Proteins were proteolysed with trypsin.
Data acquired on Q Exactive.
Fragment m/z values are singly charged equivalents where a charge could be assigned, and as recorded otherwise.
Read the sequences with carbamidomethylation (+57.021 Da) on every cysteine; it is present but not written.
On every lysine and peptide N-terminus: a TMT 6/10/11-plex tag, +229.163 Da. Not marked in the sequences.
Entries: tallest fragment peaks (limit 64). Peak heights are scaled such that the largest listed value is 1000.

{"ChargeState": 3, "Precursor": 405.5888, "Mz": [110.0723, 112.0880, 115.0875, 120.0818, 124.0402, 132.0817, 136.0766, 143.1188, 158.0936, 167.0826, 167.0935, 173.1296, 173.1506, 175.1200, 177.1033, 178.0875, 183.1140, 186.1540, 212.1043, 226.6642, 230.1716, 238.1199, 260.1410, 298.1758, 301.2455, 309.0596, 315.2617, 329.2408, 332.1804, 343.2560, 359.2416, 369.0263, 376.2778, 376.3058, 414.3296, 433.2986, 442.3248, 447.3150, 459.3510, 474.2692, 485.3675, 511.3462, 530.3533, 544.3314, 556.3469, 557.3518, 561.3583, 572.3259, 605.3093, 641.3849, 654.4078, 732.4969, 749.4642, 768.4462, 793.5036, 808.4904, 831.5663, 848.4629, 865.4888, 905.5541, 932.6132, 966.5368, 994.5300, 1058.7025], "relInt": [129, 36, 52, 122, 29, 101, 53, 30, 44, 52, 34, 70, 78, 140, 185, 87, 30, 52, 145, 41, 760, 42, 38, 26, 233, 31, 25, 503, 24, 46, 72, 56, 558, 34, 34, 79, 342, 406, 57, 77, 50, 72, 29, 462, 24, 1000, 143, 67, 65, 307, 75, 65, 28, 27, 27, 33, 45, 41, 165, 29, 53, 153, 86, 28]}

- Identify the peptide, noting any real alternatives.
  VLDPNAK [99%]

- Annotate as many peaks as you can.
  y1 (376.28); y2 (447.32); y3 (561.36); b1 (329.24); b2 (442.32); b3 (557.35); b4 (654.41); b5 (768.45); y3-NH3 (544.33); y4-NH3 (641.38); a1 (301.25); a2 (414.33); int(PN) (212.10); whole tag (230.17)

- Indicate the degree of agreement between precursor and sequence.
  Theoretical m/z 405.5885; mass error +0.8 ppm.

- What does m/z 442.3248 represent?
  The annotation at m/z 442.3248 is b2, which stands for the first 2 residues (VL), charge 1+.

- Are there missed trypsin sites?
  Count: 0.